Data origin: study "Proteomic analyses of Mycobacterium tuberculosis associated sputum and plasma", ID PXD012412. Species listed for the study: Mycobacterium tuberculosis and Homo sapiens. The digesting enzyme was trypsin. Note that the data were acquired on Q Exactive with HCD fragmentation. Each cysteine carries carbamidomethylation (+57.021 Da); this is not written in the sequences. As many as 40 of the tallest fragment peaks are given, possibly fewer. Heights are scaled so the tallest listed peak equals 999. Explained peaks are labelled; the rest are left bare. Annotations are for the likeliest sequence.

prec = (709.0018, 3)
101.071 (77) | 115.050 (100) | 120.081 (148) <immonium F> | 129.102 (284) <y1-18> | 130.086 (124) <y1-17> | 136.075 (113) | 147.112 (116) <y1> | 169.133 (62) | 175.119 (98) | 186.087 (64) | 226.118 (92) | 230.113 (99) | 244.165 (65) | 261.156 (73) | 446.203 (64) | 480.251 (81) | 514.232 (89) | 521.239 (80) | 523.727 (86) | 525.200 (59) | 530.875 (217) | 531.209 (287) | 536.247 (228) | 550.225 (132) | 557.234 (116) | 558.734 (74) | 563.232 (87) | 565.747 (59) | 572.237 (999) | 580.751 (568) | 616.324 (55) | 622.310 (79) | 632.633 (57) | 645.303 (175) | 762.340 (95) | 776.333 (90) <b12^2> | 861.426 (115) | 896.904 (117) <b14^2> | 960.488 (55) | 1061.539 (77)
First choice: TNFAFRRPCFESLKADK + a calcium ion in place of two protons (+37.947 Da) (site open), toss-up, 40%; anything else, toss-up, 60%
Observed mass: 2123.984 Da